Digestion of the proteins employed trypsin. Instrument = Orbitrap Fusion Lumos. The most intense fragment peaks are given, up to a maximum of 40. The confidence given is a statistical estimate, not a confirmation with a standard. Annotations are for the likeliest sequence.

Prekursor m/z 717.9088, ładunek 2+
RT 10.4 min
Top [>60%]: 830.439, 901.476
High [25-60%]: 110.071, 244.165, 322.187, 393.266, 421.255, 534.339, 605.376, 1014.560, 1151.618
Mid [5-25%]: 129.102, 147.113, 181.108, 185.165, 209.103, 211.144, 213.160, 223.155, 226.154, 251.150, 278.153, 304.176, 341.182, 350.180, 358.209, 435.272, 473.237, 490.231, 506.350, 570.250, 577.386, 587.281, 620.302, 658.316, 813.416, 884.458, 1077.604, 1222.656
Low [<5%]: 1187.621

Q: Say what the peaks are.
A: 147.113: y1 +K, 244.165: y2 +P, 358.209: y3 +N, 473.237: y4 +D, 620.302: y5 +F, 830.439: y7 +PL, 901.476: y8 +A, 1014.560: y9 +L, 1151.618: y10 +H, 1222.656: y11 +A, 213.160: b2 +VL, 421.255: b4 +AH, 534.339: b5 +L, 605.376: b6 +A, 1077.604: b10, 129.102: y1-H2O, 226.154: y2-H2O, 341.182: y3-NH3, 813.416: y7-NH3, 884.458: y8-NH3, 185.165: a2, 181.108: AH-CO internal, 209.103: AH internal, 211.144: PL internal, 223.155: HL-CO internal, 251.150: HL internal, 322.187: LAH internal, 435.272: LAHL internal, 490.231: LFDN internal, 587.281: PLFDN internal, 110.071: imm. H

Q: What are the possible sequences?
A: VLAHLAPLFDNPK - near certain, 99%

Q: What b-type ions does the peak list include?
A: b2, b4, b5, b6 and b10.

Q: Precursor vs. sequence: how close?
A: From the calculated m/z, 717.9088, an error of 0.0 ppm follows.

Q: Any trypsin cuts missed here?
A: None present.

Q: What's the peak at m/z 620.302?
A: You are looking at y5 at m/z 620.302, which corresponds to the last 5 residues (FDNPK), charge 1+.